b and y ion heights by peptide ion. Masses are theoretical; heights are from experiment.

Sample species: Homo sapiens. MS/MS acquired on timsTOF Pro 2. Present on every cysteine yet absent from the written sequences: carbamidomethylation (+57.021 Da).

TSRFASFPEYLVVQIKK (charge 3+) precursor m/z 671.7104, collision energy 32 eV
492.257 53 b4
495.821 63 y8^2+
516.350 65 y4
593.780 87 b10^2+
608.869 100 y10^2+
615.419 56 y5
650.322 63 b11^2+
714.487 62 y6
797.394 34 b7
956.538 21 y16^2+
1023.489 51 b9
1186.553 73 b10

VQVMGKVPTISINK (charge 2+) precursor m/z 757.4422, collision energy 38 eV
228.134 39 b2
261.156 70 y2
327.203 59 b3
374.240 14 y3
458.243 32 b4
461.272 33 y4
515.265 31 b5
574.356 29 y5
643.360 31 b6
675.404 5 y6
742.428 92 b7
772.456 100 y7
839.481 51 b8
871.525 73 y8
940.528 33 b9
999.620 28 y9
1053.613 11 b10
1056.641 45 y10
1140.645 20 b11
1187.682 86 y11
1253.729 24 b12
1286.750 28 y12
1367.771 13 b13

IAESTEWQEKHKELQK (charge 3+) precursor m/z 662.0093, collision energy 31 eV
517.298 48 y4
645.393 68 y5
782.452 92 y6
835.928 62 y13^2+
900.450 100 y14^2+
910.547 59 y7
935.968 97 y15^2+
1039.589 47 y8

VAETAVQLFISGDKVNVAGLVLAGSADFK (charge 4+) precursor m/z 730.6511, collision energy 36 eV
294.181 12 y2
300.155 37 b3
401.203 35 b4
409.208 29 y3
472.240 42 b5
567.277 33 y5
624.299 38 y6
695.336 52 y7
730.393 67 b14^2+
808.420 100 y8
812.451 48 b8
880.981 58 y18^2+
886.483 72 b17^2+
907.488 40 y9
950.512 91 b19^2+
959.520 27 b9
981.039 36 y20^2+
1077.594 9 y11
1220.676 9 b25^2+
1224.678 59 y24^2+
1247.699 5 y13
1331.684 28 b13

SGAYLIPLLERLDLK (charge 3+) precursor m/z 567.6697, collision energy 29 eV
216.098 6 b3
260.197 9 y2
375.224 3 y3
379.161 14 b4
443.771 6 y7^2+
492.245 9 b5
500.313 4 y8^2+
548.840 100 y9^2+
605.329 7 b6
605.382 41 y10^2+
607.351 1 b11^2+
644.409 6 y5
661.924 34 y11^2+
702.382 4 b7
743.456 19 y12^2+
773.452 15 y6
778.974 5 y13^2+
807.485 8 y14^2+
886.536 10 y7
999.620 6 y8
1096.672 22 y9
1209.757 3 y10

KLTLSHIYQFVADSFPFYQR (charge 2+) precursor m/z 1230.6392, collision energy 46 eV
857.430 39 y6
1084.615 49 b9
1130.526 92 y9
1231.683 59 b10
1504.722 100 y12
1603.848 46 b14

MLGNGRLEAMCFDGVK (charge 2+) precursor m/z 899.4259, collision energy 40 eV
725.329 76 y6
742.403 63 b7
856.369 89 y7
871.445 96 b8
927.406 100 y8
1073.523 75 b10
1233.554 27 b11
1552.671 70 b14
1553.720 64 y14